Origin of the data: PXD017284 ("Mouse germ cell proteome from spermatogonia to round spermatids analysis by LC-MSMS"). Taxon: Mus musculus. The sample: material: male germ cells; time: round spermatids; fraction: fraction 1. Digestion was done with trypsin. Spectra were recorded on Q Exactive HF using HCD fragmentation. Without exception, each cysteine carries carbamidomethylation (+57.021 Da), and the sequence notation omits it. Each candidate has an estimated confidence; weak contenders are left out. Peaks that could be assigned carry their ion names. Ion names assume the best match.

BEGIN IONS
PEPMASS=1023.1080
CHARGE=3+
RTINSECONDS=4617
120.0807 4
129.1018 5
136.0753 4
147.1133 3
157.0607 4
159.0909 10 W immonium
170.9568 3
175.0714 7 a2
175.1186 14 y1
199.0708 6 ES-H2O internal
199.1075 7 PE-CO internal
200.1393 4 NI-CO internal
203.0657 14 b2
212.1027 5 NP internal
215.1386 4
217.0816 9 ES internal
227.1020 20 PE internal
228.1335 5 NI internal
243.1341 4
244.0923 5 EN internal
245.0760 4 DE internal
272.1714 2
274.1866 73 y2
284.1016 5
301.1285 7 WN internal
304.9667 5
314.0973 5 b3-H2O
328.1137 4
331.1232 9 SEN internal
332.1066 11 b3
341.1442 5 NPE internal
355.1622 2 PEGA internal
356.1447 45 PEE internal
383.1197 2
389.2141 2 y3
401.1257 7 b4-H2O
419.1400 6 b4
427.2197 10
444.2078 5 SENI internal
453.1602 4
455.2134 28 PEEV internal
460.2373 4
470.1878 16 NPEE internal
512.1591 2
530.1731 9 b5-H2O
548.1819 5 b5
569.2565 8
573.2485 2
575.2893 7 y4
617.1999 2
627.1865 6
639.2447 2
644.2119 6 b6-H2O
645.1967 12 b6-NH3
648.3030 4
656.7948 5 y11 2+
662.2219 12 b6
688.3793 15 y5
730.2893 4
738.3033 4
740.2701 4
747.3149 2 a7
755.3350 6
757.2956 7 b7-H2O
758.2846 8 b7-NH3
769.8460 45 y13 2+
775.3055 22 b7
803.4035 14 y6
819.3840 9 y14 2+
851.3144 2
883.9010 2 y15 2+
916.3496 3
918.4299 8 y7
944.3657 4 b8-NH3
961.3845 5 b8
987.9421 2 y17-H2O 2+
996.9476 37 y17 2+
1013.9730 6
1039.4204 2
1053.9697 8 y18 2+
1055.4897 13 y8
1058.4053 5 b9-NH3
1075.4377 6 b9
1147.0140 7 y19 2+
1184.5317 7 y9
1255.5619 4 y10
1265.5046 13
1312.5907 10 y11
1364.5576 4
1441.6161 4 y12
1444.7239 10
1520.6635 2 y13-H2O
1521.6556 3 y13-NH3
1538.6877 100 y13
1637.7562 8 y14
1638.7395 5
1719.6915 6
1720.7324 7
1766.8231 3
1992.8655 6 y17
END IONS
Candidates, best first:
* SDESENIWNPEEVPEGAEHDDIWDVR | very strong
Chemical formula: C131H187N35O51; Monoisotopic mass: 3066.3115 Da; Share of listed intensity explained: 81%; Cleavages seen: 23 of 25; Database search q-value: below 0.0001; Protein: Dynein axonemal assembly factor 6 (Dnaaf6, Q3KNI6); Organism: Mus musculus; Order not fixed by the main ion series: S1-D2, P10-E11